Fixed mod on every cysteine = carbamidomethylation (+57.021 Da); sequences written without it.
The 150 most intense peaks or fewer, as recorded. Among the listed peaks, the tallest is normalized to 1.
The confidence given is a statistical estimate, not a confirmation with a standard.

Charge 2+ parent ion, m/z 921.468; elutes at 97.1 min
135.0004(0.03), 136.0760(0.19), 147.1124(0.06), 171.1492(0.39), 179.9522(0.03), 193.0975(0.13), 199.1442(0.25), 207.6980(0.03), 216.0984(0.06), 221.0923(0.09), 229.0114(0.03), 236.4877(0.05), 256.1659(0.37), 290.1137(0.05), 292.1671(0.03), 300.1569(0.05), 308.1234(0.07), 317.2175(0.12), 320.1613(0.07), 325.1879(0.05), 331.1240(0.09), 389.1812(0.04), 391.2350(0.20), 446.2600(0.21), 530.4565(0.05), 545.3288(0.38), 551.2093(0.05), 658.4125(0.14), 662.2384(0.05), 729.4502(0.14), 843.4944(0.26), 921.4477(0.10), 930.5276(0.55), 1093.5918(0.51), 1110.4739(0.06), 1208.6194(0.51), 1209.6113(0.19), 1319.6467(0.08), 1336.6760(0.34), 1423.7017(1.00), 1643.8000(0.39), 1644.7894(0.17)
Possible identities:
  VVGYSQDYSNAIVEAVK | 99%
PTMs: none
Elemental formula: C82H128N20O28
Bonds covered: 14 of 16
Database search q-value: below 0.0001
Order not fixed by the main ion series: A15-V16
What each peak is:
y13	1423.7017
y9	930.5276
y11	1208.6194
y10	1093.5918
a2	171.1492
y15	1643.8000
y5	545.3288
b3	256.1659
y12	1336.6760
y8	843.4944
b2	199.1442
y4	446.2600
imm(Y)	136.0760
y15 isotope	1644.7894
y6	658.4125
y7	729.4502
internal-GY-CO	193.0975
y3	317.2175
internal-GY	221.0923
internal-SQD	331.1240
y12-NH3	1319.6467
internal-GYS	308.1234
internal-VGY	320.1613
y1	147.1124
internal-SQ	216.0984
internal-VEA	300.1569
internal-GYS-H2O	290.1137

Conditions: Species of origin: Salmonella enterica subsp. enterica serovar Typhimurium str. 14028S. Proteins were cut into peptides with trypsin. The data come from Q Exactive.